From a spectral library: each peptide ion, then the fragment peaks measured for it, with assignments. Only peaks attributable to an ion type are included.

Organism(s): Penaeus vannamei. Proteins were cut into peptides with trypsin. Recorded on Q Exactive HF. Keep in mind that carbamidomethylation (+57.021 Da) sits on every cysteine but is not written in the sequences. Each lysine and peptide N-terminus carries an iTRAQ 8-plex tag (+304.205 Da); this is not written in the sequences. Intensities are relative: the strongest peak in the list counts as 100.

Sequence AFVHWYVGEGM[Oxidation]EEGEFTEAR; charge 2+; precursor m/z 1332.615
110.072, 12 <H immonium>; 175.119, 29 <y1>; 246.156, 32 <y2>; 348.252, 7 <a1>; 376.247, 77 <b1>; 384.203, 8 <int FVH>; 476.246, 5 <y4>; 495.321, 25 <a2>; 523.316, 100 <b2>; 594.389, 24 <a3>;
622.385, 89 <b3>; 623.308, 10 <y5>; 731.449, 24 <a4>; 759.444, 64 <b4>; 809.380, 23 <y7>; 917.529, 16 <a5>; 938.425, 11 <y8>; 945.522, 25 <b5>; 1067.459, 5 <y9>; 1080.595, 5 <a6>;
1108.586, 22 <b6>; 1300.622, 56 <precursor-CH4SO²⁺>; 1393.584, 24 <y13-CH4SO>; 1457.589, 7 <y13>; 1492.661, 13 <y14-CH4SO>; 1655.716, 19 <y15-CH4SO>; 1719.737, 5 <y15>; 1978.862, 16 <y17-CH4SO>
ID confidence: secure

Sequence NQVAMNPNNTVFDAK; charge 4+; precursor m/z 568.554
104.054, 7 <M immonium>; 419.256, 10 <b1>; 451.317, 33 <y1>; 522.355, 12 <y2>; 547.312, 21 <b2>; 637.383, 11 <y3>; 646.382, 6 <b3>; 717.421, 9 <b4>; 784.453, 11 <y4>; 831.442, 100 <b5-NH3>;
962.494, 8 <b6>
ID confidence: secure

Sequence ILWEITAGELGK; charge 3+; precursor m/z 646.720
102.055, 26 <E immonium>; 159.091, 32 <W immonium>; 230.111, 8 <int TAG>; 258.108, 8 <int AGE>; 418.292, 82 <b1>; 451.316, 45 <y1>; 508.337, 100 <y2>; 531.381, 50 <b2>; 621.418, 31 <y3>; 717.455, 30 <b3>;
807.487, 35 <y5>; 846.501, 74 <b4>; 878.523, 9 <y6>; 959.582, 22 <b5>; 1042.622, 10 <b6-H2O>; 1317.727, 11 <b9>
ID confidence: secure

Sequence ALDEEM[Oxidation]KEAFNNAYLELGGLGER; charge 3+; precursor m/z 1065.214
136.076, 29 <Y immonium>; 175.119, 35 <y1>; 361.184, 13 <y3>; 376.247, 71 <b1>; 489.332, 20 <b2>; 531.284, 10 <y5>; 588.312, 31 <y6>; 604.360, 55 <b3>; 701.397, 39 <y7>; 733.406, 14 <b4>;
785.908, 12 <b8²⁺>; 821.433, 13 <b9²⁺>; 830.444, 26 <y8>; 862.455, 15 <b5>; 943.526, 29 <y9>; 1008.999, 10 <b12²⁺>; 1043.882, 100 <precursor-CH4SO³⁺>; 1059.544, 18 <precursor-NH3³⁺>; 1106.586, 25 <y10>; 1177.624, 17 <y11>;
1291.667, 14 <y12>; 1405.703, 22 <y13>; 1445.716, 20 <b21²⁺>; 1552.770, 14 <y14>; 1623.813, 13 <y15>
ID confidence: secure

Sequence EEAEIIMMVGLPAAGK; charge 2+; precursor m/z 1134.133
104.053, 5 <M immonium>; 169.097, 6 <int PA>; 240.135, 5 <int PAA>; 305.210, 18 <whole tag>; 434.254, 43 <b1>; 451.316, 32 <y1>; 508.338, 33 <y2>; 535.302, 8 <a2>; 563.297, 29 <b2>; 579.376, 21 <y3>;
606.343, 5 <a3>; 634.336, 26 <b3>; 735.383, 10 <a4>; 747.467, 100 <y5>; 763.377, 79 <b4>; 848.464, 10 <a5>; 860.554, 8 <y6>; 876.461, 71 <b5>; 917.572, 37 <y7>; 989.546, 55 <b6>;
1016.643, 14 <y8>; 1120.586, 46 <b7>; 1147.686, 12 <y9>; 1251.629, 26 <b8>; 1278.724, 13 <y10>; 1350.698, 16 <b9>; 1391.806, 9 <y11>; 1407.719, 21 <b10>; 1520.796, 10 <b11>
ID confidence: secure

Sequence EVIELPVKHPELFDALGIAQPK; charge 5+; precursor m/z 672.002
101.071, 10 <Q immonium>; 110.071, 12 <H immonium>; 171.113, 7 <int LG>; 200.102, 12 <int AQ>; 274.687, 45 <y2²⁺>; 434.254, 9 <b1>; 451.315, 56 <y1>; 533.324, 8 <b2>; 548.368, 100 <y2>; 627.381, 7 <b11³⁺>;
659.405, 13 <y3-NH3>; 665.065, 10 <b12³⁺>; 714.092, 10 <b13³⁺>; 752.434, 64 <b14³⁺>; 758.986, 10 <b8²⁺>; 775.452, 9 <b4>; 776.112, 65 <b15³⁺>; 813.805, 9 <b16³⁺>; 827.510, 21 <b9²⁺>; 832.813, 48 <b17³⁺>;
888.531, 9 <b5>; 1248.729, 7 <b17²⁺>
ID confidence: secure